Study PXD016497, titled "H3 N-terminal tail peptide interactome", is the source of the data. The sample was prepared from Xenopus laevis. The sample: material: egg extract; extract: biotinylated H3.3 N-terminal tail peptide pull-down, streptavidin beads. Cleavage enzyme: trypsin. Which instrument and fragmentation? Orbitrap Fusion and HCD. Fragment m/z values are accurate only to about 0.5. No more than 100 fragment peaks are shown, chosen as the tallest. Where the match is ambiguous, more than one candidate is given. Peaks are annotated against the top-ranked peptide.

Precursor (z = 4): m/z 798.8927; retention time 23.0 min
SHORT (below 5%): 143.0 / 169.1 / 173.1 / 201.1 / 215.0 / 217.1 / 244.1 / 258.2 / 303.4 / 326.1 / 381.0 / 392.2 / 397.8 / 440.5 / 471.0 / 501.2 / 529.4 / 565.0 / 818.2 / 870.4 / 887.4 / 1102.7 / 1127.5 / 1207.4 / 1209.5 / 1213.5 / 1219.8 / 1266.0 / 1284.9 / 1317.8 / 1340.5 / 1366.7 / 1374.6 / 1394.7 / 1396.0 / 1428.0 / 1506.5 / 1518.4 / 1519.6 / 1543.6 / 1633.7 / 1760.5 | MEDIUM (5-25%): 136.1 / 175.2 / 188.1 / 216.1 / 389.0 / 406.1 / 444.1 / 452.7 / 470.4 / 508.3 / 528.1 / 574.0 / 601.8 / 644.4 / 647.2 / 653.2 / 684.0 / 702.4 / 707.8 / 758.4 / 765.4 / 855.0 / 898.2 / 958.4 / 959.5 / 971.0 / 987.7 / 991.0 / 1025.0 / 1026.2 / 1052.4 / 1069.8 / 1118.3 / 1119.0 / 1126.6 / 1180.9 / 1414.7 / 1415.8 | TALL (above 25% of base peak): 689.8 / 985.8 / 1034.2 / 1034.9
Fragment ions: 470.4 y7++ | 1052.4 y8 +L | 1414.7 y11 +PHQ | 985.8 y16++ | 1034.2 y17++ +P | 689.8 y17+++ | 1069.8 y18++ +A | 1118.3 y19++ +P | 216.1 b2 +NT | 887.4 b8 | 444.1 b8++ | 958.4 b9 +A | 1126.6 b11 +PA | 1025.0 y17-H2O++ | 870.4 b8-NH3 | 188.1 a2 | 684.0 y17-H2O+++ or y17-NH3+++ | 136.1 imm Y | 959.5 b9 isotope
Putative peptide: NTASQKEQAPAPPNNTEPHQLNDYLMRK
Probability correct: 99%
Elemental formula: C135H214N42O46S | Monoisotopic mass: 3191.5418 Da | Precursor mass error: -0.0 ppm | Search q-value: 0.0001 | Organism: Xenopus laevis